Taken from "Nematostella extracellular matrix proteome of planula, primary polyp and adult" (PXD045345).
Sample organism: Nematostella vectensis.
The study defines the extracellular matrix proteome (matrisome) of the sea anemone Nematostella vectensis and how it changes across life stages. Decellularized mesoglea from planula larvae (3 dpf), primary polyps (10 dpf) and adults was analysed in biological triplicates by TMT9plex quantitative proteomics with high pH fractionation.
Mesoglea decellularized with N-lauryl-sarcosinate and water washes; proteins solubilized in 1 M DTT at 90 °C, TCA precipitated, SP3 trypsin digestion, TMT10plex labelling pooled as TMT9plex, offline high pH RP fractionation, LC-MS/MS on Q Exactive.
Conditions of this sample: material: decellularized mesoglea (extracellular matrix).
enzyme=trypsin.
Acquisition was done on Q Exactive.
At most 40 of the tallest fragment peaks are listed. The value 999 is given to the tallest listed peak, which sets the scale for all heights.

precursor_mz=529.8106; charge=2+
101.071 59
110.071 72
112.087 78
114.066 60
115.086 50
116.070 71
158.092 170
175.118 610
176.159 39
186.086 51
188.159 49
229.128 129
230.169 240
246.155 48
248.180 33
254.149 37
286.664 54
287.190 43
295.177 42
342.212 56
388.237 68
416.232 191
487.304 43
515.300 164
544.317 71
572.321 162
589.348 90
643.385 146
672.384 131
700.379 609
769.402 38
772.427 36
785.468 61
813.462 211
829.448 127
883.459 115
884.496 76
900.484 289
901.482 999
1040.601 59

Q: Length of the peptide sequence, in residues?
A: Length: 8 residues.

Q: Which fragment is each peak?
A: 175.118 y1 +R, 246.155 y2 +A, 544.317 y5 +GQL, 643.385 y6 +V, 772.427 y7 +E, 287.190 b1 +[TMT6plex]-G, 416.232 b2 +E, 515.300 b3 +V, 572.321 b4 +G, 700.379 b5 +Q, 813.462 b6 +L, 884.496 b7 +A, 158.092 y1-NH3, 229.128 y2-NH3, 342.212 y3-NH3, 388.237 a2, 672.384 a5, 785.468 a6, 186.086 internal GQ, 101.071 Imm-Q, 112.087 Imm-R-NH3, 230.169 tag ion

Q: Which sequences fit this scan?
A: [TMT6plex]-GEVGQLAR
Conf.: 0.99
Alternative assignments: -

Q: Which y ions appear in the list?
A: y1, y2, y5, y6 and y7.

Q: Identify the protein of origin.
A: phosphoenolpyruvate carboxykinase (GTP) (NEMVEDRAFT_v1g166171, A7S417), residues 104 to 111.